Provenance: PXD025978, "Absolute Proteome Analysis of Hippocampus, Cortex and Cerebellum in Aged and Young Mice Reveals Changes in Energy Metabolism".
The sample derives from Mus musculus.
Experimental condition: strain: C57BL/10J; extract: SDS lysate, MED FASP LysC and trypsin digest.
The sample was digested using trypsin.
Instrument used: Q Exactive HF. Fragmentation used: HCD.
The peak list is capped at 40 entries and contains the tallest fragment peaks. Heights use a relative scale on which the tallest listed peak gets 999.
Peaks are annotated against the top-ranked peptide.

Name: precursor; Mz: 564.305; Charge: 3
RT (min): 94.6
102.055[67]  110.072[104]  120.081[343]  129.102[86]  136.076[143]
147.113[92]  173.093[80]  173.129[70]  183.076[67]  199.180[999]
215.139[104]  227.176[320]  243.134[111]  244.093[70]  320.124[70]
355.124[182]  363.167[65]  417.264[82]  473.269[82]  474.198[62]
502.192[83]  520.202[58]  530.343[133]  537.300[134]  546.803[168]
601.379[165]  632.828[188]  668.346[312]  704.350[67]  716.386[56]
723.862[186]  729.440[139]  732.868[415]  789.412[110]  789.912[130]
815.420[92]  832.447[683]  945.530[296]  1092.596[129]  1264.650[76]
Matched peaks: 147.113 is y1, 530.343 is y4, 601.379 is y5, 729.440 is y6, 832.447 is y7, 945.530 is y8, 473.269 is y8++, 1092.596 is y9, 546.803 is y9++, 1264.650 is y11, 632.828 is y11++, 668.346 is y12++, 732.868 is y13++, 789.412 is y14++, 227.176 is b2, 129.102 is y1-H2O, 815.420 is y7-NH3, 723.862 is y13-H2O++, 199.180 is a2, 215.139 is internal LE-CO, 243.134 is internal LE, 244.093 is internal AGD, 320.124 is internal GDF, 102.055 is immonium E, 120.081 is immonium F, 789.912 is y14++ M+1
Ranked matches:
#1 LLEAGDFICQALNRK (99%)
Intensity explained: 82%
Cleavages seen: 11 of 14
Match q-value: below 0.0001
From protein: Hydroxymethylglutaryl-CoA lyase, mitochondrial (Hmgcl, P38060)
Location: 299-313
Precursor neutral mass: 1689.893 Da
Order not shown by the fragments: G5-D6, L12-R14